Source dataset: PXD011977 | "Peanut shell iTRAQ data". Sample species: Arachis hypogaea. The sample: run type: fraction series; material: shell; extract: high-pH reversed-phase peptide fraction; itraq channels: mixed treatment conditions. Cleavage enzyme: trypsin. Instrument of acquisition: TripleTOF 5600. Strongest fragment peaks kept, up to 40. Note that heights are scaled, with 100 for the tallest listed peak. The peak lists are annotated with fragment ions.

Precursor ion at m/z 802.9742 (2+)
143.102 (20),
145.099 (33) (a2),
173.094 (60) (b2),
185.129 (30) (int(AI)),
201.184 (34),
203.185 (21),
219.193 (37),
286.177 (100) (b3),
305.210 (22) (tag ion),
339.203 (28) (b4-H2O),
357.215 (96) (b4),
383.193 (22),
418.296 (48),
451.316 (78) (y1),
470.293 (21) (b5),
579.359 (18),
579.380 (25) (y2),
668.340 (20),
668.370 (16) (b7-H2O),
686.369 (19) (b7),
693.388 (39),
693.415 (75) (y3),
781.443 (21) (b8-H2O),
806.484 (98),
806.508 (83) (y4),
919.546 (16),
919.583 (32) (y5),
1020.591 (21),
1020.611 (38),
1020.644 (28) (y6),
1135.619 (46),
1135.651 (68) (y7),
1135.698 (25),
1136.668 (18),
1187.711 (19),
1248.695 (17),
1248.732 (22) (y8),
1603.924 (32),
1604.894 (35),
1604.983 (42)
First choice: TAIAIDTILNQK[iTRAQ8plex]
P(correct): 99%
Also possible: none found
Modifications: an iTRAQ 8-plex tag on K12
Formula: C64[13C]7H125N18[15N]O22
Monoisotopic mass: 1603.9452 Da
Precursor error: -7.1 ppm
Matched intensity: 56%
Cleavages seen: 10 of 11
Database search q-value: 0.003
Neutral mass: 1603.934 Da
Order not fixed by the main ion series: T1-A2